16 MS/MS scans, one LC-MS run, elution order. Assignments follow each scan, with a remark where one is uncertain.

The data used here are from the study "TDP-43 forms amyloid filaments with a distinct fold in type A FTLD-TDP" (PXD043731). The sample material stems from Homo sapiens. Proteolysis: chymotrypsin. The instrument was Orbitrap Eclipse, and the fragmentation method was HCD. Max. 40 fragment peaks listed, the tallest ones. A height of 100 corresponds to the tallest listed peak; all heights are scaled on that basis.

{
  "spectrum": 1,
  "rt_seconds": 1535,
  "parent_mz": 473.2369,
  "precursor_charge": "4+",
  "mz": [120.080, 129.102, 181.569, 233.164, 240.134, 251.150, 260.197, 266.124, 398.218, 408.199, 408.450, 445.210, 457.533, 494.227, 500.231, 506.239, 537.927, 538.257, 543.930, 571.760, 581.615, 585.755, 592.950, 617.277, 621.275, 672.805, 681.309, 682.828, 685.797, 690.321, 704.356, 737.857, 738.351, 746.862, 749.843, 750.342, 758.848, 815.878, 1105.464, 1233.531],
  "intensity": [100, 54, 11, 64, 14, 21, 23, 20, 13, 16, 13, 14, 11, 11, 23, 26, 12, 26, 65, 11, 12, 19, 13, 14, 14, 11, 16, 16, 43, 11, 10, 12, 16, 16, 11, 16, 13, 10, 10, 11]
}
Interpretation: FLHQSHEEREHAEKL, probable, 90%
PTMs: none; Formula: C82H124N26O26; Calculated monoisotopic mass: 1888.9180 Da; Intensity explained: 49%; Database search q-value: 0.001; Measured neutral mass: 1888.918 Da
Peak annotations:
120.080  immonium F
233.164  a2
251.150  int. LH
260.197  y2
266.124  int. HQ
398.218  b3
408.199  y13^4+
408.450  y13^4+ M+1
543.930  y13^3+
581.615  y14^3+
682.828  y11^2+
737.857  y12-H2O^2+
738.351  y12-NH3^2+
746.862  y12^2+
815.878  b13^2+

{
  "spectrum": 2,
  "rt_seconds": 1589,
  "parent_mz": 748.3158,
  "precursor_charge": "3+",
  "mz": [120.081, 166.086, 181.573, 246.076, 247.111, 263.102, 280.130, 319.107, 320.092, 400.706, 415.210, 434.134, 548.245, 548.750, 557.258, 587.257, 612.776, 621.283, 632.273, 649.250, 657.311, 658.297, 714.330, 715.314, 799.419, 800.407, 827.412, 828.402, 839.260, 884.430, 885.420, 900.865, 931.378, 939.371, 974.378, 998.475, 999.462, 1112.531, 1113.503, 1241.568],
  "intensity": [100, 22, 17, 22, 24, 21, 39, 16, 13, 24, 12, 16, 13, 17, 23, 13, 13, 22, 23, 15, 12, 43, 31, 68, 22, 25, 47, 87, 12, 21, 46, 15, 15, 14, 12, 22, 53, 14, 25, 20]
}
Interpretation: GNSRGGGAGLGNNQGSNM[+15.9949]GGGM[+15.9949]NF, probable, 90%
PTMs: oxidation on M18 and oxidation on M22; Formula: C85H135N33O35S2; Calculated monoisotopic mass: 2241.9240 Da; Intensity explained: 38%; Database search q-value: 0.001; Measured neutral mass: 2241.926 Da
Peak annotations:
120.081  immonium F
166.086  y1
263.102  y2-NH3
280.130  y2
319.107  int. NM[+15.9949]G
415.210  b4
548.245  b13-NH3^2+
548.750  b13-NH3^2+ M+1
657.311  b8
714.330  b9
799.419  a10
827.412  b10
884.430  b11
998.475  b12
1112.531  b13

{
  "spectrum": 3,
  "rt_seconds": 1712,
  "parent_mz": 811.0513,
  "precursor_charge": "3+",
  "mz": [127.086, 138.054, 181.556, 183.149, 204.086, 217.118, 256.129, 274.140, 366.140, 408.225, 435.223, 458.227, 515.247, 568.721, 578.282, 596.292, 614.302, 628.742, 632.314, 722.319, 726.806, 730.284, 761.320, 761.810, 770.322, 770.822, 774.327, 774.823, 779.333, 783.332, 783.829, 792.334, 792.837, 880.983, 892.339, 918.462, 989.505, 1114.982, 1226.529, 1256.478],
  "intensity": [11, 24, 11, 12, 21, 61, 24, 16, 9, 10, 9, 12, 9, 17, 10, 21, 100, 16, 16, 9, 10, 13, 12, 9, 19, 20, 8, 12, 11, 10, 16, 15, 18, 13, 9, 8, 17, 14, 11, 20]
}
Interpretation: none found
Measured neutral mass: 2430.132 Da

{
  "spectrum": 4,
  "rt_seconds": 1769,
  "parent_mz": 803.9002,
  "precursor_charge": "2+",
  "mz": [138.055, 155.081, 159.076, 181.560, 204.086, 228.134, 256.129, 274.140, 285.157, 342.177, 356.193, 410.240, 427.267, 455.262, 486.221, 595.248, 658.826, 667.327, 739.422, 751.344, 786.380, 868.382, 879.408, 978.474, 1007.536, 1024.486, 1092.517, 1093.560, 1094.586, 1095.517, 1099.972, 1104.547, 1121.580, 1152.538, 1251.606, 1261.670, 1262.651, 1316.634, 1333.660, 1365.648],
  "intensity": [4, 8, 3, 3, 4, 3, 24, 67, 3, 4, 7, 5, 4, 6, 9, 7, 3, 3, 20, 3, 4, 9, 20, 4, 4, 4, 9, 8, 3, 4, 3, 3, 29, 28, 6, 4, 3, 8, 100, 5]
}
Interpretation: not identified
Measured neutral mass: 1605.786 Da

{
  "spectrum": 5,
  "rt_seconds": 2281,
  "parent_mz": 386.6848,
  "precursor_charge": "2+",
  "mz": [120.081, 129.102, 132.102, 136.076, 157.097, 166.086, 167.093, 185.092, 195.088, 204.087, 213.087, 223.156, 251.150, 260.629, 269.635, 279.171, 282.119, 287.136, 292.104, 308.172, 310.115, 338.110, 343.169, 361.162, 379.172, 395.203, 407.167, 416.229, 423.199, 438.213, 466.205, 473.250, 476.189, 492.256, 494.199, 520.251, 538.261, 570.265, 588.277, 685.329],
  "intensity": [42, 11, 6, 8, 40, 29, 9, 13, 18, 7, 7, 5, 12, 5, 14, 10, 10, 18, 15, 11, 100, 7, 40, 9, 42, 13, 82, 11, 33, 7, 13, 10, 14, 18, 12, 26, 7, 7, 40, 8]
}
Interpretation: SPDGHLF, secure, 98%
PTMs: none; Formula: C35H49N9O11; Calculated monoisotopic mass: 771.3552 Da; Intensity explained: 68%; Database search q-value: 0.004; Measured neutral mass: 771.355 Da
Peak annotations:
120.081  immonium F
157.097  a2
166.086  y1
185.092  b2
279.171  y2
308.172  int. GHL
310.115  int. DGH
343.169  y6^2+
407.167  int. PDGH
416.229  y3
423.199  int. DGHL
466.205  a5
473.250  y4
476.189  b5-H2O
494.199  b5
520.251  int. PDGHL
570.265  y5-H2O
588.277  y5
685.329  y6

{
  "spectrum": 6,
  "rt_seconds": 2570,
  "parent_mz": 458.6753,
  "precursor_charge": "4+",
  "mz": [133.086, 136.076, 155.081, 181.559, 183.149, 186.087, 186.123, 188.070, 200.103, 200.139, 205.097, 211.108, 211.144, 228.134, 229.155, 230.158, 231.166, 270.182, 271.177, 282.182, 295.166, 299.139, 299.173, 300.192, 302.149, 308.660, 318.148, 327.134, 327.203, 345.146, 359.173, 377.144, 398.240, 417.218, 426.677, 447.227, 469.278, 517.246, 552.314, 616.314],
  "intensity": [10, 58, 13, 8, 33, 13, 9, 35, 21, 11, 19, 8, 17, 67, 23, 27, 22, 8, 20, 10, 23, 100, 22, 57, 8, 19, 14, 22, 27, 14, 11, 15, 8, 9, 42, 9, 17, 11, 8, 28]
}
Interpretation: no peptide assigned
Measured neutral mass: 1830.672 Da

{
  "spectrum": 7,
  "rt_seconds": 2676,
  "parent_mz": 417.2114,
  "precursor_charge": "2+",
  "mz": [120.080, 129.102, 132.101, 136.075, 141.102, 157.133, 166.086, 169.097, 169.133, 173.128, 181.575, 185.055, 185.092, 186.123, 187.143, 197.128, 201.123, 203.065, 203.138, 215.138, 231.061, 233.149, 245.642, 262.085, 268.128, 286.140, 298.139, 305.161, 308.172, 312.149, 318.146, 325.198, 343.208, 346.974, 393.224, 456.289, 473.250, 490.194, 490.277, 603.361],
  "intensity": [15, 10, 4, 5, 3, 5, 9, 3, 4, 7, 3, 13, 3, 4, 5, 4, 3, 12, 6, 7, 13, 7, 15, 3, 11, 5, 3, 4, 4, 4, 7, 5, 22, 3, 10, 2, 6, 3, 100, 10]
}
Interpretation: DDLPARF, favoured, 80%
Measured neutral mass: 832.408 Da
Peak annotations:
120.080  immonium F
141.102  int. PA-CO
166.086  y1
169.097  int. PA
203.065  a2
231.061  b2
245.642  y4^2+
305.161  y2-NH3
325.198  int. PAR
393.224  y3
473.250  y4-NH3
490.277  y4
603.361  y5

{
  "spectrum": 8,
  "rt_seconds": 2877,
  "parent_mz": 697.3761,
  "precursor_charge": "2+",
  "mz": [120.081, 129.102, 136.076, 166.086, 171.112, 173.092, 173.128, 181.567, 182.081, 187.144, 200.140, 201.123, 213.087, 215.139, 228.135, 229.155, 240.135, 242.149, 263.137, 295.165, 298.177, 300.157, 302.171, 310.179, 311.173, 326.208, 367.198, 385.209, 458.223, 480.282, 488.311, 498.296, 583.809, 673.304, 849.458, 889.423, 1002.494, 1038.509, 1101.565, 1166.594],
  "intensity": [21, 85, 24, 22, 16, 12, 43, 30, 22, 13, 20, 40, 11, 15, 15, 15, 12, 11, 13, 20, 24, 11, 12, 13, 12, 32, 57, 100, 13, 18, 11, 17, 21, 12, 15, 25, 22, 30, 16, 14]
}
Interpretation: unidentified
Measured neutral mass: 1392.738 Da

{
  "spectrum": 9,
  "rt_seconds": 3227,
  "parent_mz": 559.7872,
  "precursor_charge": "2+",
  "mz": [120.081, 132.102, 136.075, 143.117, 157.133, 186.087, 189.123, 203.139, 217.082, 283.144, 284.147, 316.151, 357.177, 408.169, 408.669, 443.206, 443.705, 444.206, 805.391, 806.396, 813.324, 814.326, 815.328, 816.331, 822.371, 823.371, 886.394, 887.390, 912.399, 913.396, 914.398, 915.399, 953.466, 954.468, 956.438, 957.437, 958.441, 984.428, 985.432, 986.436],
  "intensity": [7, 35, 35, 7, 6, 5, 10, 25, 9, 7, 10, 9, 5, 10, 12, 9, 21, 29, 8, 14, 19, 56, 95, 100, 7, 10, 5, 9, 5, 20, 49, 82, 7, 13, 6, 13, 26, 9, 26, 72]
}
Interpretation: TDVATGSLGQGL, uncertain, 55%
Measured neutral mass: 1117.560 Da
Peak annotations:
132.102  y1
189.123  y2
217.082  b2
316.151  b3
357.177  y4-NH3

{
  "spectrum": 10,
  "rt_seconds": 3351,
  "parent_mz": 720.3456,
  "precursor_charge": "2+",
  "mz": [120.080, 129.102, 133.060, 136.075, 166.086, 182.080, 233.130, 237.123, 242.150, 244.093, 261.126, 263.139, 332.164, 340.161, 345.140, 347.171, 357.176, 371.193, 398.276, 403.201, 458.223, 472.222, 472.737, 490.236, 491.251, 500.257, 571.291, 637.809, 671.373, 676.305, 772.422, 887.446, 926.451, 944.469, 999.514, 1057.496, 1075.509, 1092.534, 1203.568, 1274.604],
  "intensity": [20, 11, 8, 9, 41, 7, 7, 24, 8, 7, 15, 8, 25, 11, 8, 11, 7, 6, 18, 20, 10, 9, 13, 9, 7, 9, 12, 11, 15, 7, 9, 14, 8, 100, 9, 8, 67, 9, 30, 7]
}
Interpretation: AMVTSVDGSQQVAF, probable, 85%
PTMs: none; Formula: C61H98N16O22S; Calculated monoisotopic mass: 1438.6762 Da; Intensity explained: 31%; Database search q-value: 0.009; Measured neutral mass: 1438.677 Da
Peak annotations:
120.080  immonium F
166.086  y1
237.123  y2
332.164  int. MVT
403.201  b4
472.222  b5-H2O
490.236  b5
571.291  b6-H2O
1203.568  b12
1274.604  b13

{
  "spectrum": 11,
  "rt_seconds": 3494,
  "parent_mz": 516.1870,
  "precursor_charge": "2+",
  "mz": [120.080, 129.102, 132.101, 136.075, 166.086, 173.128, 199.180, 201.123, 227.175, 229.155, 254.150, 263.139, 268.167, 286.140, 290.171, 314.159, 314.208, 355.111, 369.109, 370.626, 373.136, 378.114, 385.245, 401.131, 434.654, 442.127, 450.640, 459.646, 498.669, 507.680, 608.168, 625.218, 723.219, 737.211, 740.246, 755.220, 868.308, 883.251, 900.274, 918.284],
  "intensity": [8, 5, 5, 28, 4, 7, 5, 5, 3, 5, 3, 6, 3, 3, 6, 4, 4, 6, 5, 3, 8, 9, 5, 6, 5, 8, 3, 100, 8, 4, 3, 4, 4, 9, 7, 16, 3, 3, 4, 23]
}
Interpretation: no peptide assigned
Measured neutral mass: 1030.359 Da

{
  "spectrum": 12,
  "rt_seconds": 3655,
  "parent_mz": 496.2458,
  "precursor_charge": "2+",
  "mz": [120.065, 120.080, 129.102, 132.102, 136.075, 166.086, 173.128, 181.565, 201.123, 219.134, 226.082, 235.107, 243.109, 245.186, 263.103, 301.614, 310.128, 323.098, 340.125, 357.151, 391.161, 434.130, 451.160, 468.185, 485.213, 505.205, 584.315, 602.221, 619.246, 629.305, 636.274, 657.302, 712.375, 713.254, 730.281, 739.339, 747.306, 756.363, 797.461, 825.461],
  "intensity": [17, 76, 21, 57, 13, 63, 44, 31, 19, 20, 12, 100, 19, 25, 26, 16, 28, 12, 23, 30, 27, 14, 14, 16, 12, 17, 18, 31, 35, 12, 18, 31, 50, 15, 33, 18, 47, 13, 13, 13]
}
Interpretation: DFQNNQLL, probable, 95%
PTMs: none; Formula: C43H66N12O15; Calculated monoisotopic mass: 990.4771 Da; Intensity explained: 49%; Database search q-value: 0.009; Measured neutral mass: 990.477 Da
Peak annotations:
120.080  immonium F
132.102  y1
235.107  a2
243.109  int. QN
245.186  y2
263.103  b2
357.151  int. QNN
391.161  b3
485.213  int. QNNQ
505.205  b4
602.221  b5-NH3
619.246  b5
730.281  b6-NH3
747.306  b6

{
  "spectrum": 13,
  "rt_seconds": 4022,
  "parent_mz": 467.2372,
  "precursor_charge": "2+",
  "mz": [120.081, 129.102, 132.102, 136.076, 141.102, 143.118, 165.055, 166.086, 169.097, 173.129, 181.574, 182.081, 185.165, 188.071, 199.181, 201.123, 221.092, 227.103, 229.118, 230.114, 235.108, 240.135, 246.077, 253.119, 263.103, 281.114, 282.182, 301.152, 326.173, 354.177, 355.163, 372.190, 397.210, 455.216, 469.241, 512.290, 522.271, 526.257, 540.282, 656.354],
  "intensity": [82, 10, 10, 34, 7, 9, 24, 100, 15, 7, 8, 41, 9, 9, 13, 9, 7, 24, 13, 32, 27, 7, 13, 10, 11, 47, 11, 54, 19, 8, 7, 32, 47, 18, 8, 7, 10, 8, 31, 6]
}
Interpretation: TQAAPALDF, secure, 99%
PTMs: none; Formula: C42H64N10O14; Calculated monoisotopic mass: 932.4603 Da; Intensity explained: 63%; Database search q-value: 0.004; Measured neutral mass: 932.460 Da
Peak annotations:
120.081  immonium F
141.102  int. AP-CO
166.086  y1
169.097  int. AP
201.123  int. LD-CO
229.118  int. LD
230.114  b2
240.135  int. AAP
263.103  y2-H2O
281.114  y2
282.182  int. PAL
301.152  b3
354.177  b4-H2O
355.163  b4-NH3
372.190  b4
397.210  int. PALD
469.241  b5
522.271  b6-H2O
540.282  b6

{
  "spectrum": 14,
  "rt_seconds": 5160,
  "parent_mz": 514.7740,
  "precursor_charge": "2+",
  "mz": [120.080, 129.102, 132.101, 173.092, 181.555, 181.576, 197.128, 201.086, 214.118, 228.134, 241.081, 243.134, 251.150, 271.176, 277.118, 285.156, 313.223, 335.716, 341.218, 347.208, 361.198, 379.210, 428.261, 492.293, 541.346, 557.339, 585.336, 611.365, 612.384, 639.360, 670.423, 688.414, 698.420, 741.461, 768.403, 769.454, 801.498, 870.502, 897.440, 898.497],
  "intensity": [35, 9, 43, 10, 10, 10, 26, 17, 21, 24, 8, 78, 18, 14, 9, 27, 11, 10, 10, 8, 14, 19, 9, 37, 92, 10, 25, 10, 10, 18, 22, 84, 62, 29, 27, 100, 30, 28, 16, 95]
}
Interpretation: HLQLFEEL, probable, 95%
PTMs: none; Formula: C48H73N11O14; Calculated monoisotopic mass: 1027.5338 Da; Intensity explained: 28%; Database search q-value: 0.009; Measured neutral mass: 1027.533 Da
Peak annotations:
120.080  immonium F
132.101  y1
243.134  y2-H2O
251.150  b2
361.198  b3-H2O
379.210  b3
492.293  b4
611.365  a5
639.360  b5
768.403  b6
897.440  b7

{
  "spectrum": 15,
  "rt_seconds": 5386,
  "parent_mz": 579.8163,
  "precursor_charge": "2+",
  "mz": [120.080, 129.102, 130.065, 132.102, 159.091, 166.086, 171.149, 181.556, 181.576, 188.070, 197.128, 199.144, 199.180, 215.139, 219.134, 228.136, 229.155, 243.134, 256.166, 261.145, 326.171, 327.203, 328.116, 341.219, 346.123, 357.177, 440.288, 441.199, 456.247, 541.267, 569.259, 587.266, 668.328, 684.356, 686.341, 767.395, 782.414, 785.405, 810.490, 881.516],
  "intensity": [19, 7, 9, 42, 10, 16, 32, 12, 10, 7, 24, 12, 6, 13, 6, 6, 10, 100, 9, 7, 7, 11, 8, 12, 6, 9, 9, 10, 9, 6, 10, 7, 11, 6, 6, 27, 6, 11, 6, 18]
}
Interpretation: VVGALDETLEL, secure, 99%
PTMs: none; Formula: C51H87N11O19; Calculated monoisotopic mass: 1157.6180 Da; Intensity explained: 62%; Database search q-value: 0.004; Measured neutral mass: 1157.618 Da
Peak annotations:
132.102  y1
171.149  a2
197.128  int. TL-H2O
199.144  b2
215.139  int. TL
228.136  int. VGA
243.134  y2-H2O
256.166  b3
261.145  y2
327.203  b4
328.116  int. DET-H2O
341.219  int. VGAL
346.123  int. DET
357.177  int. GALD
440.288  b5
684.356  b7
767.395  b8-H2O
785.405  b8

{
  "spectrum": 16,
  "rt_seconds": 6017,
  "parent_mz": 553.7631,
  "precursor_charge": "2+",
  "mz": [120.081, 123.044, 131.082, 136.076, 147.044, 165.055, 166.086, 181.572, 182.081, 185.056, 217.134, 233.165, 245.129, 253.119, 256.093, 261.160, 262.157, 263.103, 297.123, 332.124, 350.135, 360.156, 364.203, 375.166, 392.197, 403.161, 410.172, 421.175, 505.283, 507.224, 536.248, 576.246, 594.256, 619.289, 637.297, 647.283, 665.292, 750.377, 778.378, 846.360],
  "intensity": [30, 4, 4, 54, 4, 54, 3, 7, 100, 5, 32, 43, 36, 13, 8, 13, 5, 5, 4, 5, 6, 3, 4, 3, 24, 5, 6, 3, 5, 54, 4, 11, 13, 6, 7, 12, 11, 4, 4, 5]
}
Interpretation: LFPFFDSAY, probable, 85%
PTMs: none; Formula: C57H71N9O14; Calculated monoisotopic mass: 1105.5120 Da; Intensity explained: 74%; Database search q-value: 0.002; Measured neutral mass: 1105.512 Da
Peak annotations:
120.081  immonium F
136.076  immonium Y
182.081  y1
217.134  int. FP-CO
233.165  a2
245.129  int. FP
253.119  y2
261.160  b2
263.103  int. FD
332.124  int. FDS-H2O
350.135  int. FDS
392.197  int. FPF
410.172  int. FFD
421.175  int. FDSA
505.283  b4
507.224  int. PFFD
594.256  int. PFFDS
665.292  int. PFFDSA
846.360  y7